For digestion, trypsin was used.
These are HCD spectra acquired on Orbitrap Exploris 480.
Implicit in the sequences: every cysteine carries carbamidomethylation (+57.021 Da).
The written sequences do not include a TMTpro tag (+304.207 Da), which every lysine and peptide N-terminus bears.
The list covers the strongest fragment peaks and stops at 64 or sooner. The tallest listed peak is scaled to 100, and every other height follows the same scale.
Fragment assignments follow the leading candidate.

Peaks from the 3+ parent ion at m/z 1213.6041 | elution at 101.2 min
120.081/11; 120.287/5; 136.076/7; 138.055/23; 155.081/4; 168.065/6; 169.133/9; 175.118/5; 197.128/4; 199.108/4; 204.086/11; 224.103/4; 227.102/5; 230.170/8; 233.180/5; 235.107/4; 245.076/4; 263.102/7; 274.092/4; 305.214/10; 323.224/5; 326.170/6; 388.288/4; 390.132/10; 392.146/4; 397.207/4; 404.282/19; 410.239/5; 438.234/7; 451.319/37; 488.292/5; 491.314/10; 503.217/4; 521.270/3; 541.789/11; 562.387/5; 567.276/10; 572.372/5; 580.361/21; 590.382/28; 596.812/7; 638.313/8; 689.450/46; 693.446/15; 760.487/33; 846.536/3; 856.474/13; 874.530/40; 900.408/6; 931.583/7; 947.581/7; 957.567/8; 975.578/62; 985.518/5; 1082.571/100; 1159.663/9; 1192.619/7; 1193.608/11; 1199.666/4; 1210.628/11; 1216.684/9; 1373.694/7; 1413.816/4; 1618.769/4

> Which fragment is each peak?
{"y6": 1082.571, "b7": 975.578, "b4": 689.450, "b6": 874.530, "y1": 451.319, "b5": 760.487, "b3": 590.382, "y2": 580.361, "b1": 404.282, "y3": 693.446, "y4": 856.474, "y7-NH3": 1193.608, "F immonium": 120.081, "y7": 1210.628, "y6++": 541.789, "b2": 491.314, "internal PSGPVE": 567.276, "internal PEM(diox)": 390.132, "whole tag": 305.214, "b9": 1159.663, "internal PV-CO": 169.133, "b10": 1216.684, "b7-H2O": 957.567, "y8": 1373.694, "internal PSGPV": 438.234, "Y immonium": 136.076, "internal FD": 263.102, "y7-H2O++": 596.812, "y7-H2O": 1192.619, "a7": 947.581, "internal PVE": 326.170, "a3": 562.387, "internal PE": 227.102, "y5": 985.518, "b3-H2O": 572.372, "internal TP": 199.108, "b10-NH3": 1199.666, "internal PV": 197.128, "internal PVEA": 397.207, "internal DE": 245.076, "internal FD-CO": 235.107, "internal PEM(diox)L": 503.217, "internal GP": 155.081, "internal FDE": 392.146, "a6": 846.536}

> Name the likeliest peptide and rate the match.
* VSVVANTPSGPVEAFDFDEYQPEM(diox)LEK: 90%

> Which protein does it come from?
Collagen alpha-3(VI) chain (COL6A3, P12111), residues 1887 to 1913.

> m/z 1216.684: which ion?
The peak at m/z 1216.684 is b10: the first 10 residues (VSVVANTPSG), charge 1+.

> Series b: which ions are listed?
b1, b2, b3, b4, b5, b6, b7, b9 and b10.

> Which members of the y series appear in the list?
y1, y2, y3, y4, y5, y6, y7 and y8.